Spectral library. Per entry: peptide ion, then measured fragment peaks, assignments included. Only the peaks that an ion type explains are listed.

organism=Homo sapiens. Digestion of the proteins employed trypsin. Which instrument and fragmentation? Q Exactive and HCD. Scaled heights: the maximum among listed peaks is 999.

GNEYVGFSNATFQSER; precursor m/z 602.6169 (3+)
(136.077, 999) (immonium Y)
(155.046, 97) (b2-NH3+)
(172.074, 217) (b2+)
(175.120, 233) (y1+)
(284.088, 127) (b3-NH3+)
(301.117, 408) (b3+)
(391.198, 200) (y3+)
(519.261, 342) (y4+)
(666.337, 573) (y5+)
(767.377, 454) (y6+)
(952.460, 102) (y8+)
(1039.494, 134) (y9+)
Posterior probability: 0.99

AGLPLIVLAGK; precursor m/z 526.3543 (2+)
(84.082, 27) (immonium K-NH3)
(86.097, 999) (immonium L/I)
(129.068, 32) (b2+)
(129.103, 33) (y1-H2O+)
(147.114, 15) (y1+)
(183.151, 256) (int. LP-CO)
(184.152, 20) (int. LP-CO iso1)
(204.137, 67) (y2+)
(211.146, 249) (int. LP)
(214.157, 25) (a3+)
(242.153, 77) (b3+)
(275.174, 79) (y3+)
(324.233, 121) (int. LPL)
(326.247, 20) (int. LIV)
(339.204, 17) (b4+)
(388.260, 112) (y4+)
(405.781, 621) (y8++)
(423.302, 79) (int. PLIV)
(487.329, 138) (y5+)
(600.416, 340) (y6+)
(607.428, 44) (int. PLIVLA)
(713.503, 163) (y7+)
(810.553, 376) (y8+)
Posterior probability: 0.99

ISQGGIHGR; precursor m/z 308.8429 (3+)
(84.045, 75) (immonium Q-NH3)
(86.097, 999) (immonium L/I)
(101.072, 57) (immonium Q)
(110.072, 50) (immonium H)
(175.121, 102) (y1+)
(185.105, 52) (y3++)
(201.125, 56) (b2+)
(232.142, 71) (y2+)
(354.188, 119) (y7-NH3++)
(369.205, 77) (y3+)
(596.332, 192) (y6+)
Posterior probability: 0.98